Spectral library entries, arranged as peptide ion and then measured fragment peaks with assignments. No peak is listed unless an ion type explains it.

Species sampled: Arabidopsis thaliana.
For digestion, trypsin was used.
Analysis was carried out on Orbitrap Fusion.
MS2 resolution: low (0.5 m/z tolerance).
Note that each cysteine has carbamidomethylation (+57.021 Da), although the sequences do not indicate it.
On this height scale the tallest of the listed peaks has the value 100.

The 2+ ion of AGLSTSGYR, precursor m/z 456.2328
peak 129.04 25.8 [b2]
peak 136.16 12.0 [imm Y]
peak 175.13 26.6 [y1]
peak 242.14 20.8 [b3]
peak 395.24 17.2 [y3]
peak 447.41 17.3 [prec-H2O++]
peak 482.22 40.2 [y4]
peak 583.28 35.8 [y5]
peak 584.30 16.1 [y5 iso1]
peak 653.25 14.4 [y6-NH3]
peak 670.36 100.0 [y6]
peak 671.35 36.8 [y6 iso1]
peak 783.48 9.4 [y7]
peak 840.45 22.7 [y8]
How sure: 99%

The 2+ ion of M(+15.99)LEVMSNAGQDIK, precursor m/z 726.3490
peak 129.05 26.2 [y1-H2O]
peak 233.15 66.3 [a2]
peak 261.16 54.9 [b2]
peak 390.27 49.3 [b3]
peak 560.26 26.3 [y5]
peak 631.28 35.4 [y6]
peak 832.49 65.9 [y8]
peak 833.42 33.3 [y8 iso1]
peak 963.46 100.0 [y9]
peak 964.45 49.4 [y9 iso1]
peak 1062.48 60.8 [y10]
peak 1063.61 38.8 [y10 iso1]
peak 1191.69 28.2 [y11]
peak 1192.49 45.8 [b11]
peak 1193.61 22.9 [b11 iso1]
How sure: 99%

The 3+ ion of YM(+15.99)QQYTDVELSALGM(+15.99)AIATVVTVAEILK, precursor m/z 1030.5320
peak 260.22 9.9 [y2]
peak 311.12 15.9 [b2]
peak 439.22 14.3 [b3]
peak 502.36 22.2 [y4]
peak 567.18 16.7 [b4]
peak 573.47 16.9 [y5]
peak 672.36 15.5 [y6]
peak 730.32 16.6 [b5]
peak 773.45 35.1 [y7]
peak 808.53 18.8 [b14++]
peak 813.39 16.7 [b6-H2O]
peak 831.38 9.6 [b6]
peak 872.53 43.9 [y8]
peak 873.59 14.7 [y8 iso1]
peak 946.46 23.3 [b7]
peak 947.36 8.9 [b7 iso1]
peak 971.68 25.9 [y9]
peak 972.61 16.2 [y9 iso1]
peak 1028.49 13.5 [b8-NH3]
peak 1045.39 22.2 [b8]
peak 1046.41 13.0 [b8 iso1]
peak 1072.77 48.1 [y10 or y21++]
peak 1143.62 100.0 [y11]
peak 1144.62 51.1 [y11 iso1]
peak 1157.48 8.2 [b9-NH3]
peak 1174.39 31.5 [b9]
peak 1256.70 33.6 [y12]
peak 1257.69 23.0 [y12 iso1]
peak 1327.84 20.0 [y13]
peak 1328.75 8.2 [y13 iso1]
peak 1531.85 12.9 [y15]
How sure: 99%